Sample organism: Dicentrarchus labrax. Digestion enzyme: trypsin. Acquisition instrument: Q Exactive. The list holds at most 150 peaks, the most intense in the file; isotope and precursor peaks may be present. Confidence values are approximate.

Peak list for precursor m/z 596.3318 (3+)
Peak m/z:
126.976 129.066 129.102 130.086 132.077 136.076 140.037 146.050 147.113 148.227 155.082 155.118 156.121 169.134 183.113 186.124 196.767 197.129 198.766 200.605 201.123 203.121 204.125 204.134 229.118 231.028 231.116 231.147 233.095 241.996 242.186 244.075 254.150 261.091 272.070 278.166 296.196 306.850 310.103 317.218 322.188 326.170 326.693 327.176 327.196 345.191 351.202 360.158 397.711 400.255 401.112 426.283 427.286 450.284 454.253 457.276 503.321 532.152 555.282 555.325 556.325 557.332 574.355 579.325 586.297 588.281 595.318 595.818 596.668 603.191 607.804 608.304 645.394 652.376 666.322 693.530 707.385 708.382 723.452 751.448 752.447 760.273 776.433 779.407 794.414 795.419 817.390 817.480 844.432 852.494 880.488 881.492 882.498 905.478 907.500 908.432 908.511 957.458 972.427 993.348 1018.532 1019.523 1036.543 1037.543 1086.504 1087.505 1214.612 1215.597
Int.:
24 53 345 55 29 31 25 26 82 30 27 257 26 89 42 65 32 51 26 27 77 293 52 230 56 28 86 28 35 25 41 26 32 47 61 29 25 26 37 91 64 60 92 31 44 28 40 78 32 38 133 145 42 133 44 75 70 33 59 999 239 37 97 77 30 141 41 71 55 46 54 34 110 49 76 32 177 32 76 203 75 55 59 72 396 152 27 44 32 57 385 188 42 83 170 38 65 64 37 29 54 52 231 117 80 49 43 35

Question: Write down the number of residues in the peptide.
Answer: 15 residues in total.

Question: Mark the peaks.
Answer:
555.325  b5
794.414  y6
880.488  b8
129.102  y1-H2O
556.325  b5 isotope
1036.543  y8
751.448  b7
881.492  b8 isotope
707.385  y5
907.500  y7
795.419  y6 isotope
426.283  b4
450.284  y3
1037.543  y8 isotope
326.693  b6^2+
169.134  int PV-CO
147.113  y1
201.123  int LS
579.325  y4
723.452  a7
752.447  b7 isotope
908.511  y7 isotope
326.170  int EPV
852.494  a8
229.118  int VE
130.086  y1-NH3
1018.532  y8-H2O
1019.523  y8-NH3
197.129  int PV
652.376  b6
327.196  b6^2+ isotope
454.253  y7^2+
882.498  b8 2nd isotope
427.286  b4 isotope
183.113  int LS-H2O
557.332  b5 2nd isotope
397.711  y6^2+
708.382  y5 isotope
327.176  int EPV isotope
278.166  b5^2+
345.191  y5-H2O^2+

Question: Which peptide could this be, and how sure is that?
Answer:
1. RVVAEPVELSQEFRK - 99%